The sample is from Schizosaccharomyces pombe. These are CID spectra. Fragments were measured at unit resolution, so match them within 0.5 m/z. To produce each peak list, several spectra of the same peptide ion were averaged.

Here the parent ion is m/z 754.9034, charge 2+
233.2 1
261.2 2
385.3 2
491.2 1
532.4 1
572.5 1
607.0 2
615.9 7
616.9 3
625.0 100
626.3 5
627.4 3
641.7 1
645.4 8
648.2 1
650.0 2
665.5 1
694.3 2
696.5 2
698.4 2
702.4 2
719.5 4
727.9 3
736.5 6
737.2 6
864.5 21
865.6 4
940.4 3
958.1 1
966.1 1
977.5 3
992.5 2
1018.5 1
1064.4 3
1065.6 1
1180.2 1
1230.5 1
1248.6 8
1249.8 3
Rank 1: LFPSSIPLYASADK
P(correct): 90%
Formula: C71H109N15O21
Calculated monoisotopic mass: 1507.7922 Da
Matched intensity: 70%
Peak assignments:
491.2  y5
864.5  y8
977.5  y9
1248.6  y12
625.0  y12^2
261.2  b2
645.4  b6
615.9  y12-H2O^2
233.2  a2
865.6  y8 13C